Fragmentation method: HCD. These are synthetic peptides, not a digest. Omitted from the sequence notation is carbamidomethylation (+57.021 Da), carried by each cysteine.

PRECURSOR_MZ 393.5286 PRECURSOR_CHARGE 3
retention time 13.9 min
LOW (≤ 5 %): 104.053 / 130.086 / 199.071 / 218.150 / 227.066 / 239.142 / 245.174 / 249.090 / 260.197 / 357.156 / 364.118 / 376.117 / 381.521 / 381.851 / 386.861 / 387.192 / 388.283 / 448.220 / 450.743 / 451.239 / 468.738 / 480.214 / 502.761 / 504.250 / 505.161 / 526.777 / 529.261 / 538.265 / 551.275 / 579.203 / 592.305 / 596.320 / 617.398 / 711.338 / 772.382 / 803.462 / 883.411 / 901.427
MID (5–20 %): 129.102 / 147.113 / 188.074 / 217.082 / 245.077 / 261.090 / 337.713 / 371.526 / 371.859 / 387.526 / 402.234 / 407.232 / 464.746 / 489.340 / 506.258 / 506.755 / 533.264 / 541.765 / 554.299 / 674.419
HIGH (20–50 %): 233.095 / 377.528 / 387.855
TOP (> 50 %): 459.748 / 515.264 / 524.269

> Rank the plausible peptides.
1) MEDEGQTKIK 0.99

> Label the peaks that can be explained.
104.053  imm(M)
129.102  y1-H2O
130.086  y1-NH3
147.113  y1
217.082  internal ED-CO
227.066  internal ED-H2O
233.095  a2
245.077  internal ED
245.174  y4++
260.197  y2
261.090  b2
337.713  y6++
376.117  b3
387.526  precursor-H2O+++
387.855  precursor-NH3+++
402.234  y7++
450.743  y8-H2O++
451.239  y8-NH3++
459.748  y8++
489.340  y4
505.161  b4
515.264  y9-H2O++
524.269  y9++
617.398  y5
674.419  y6
803.462  y7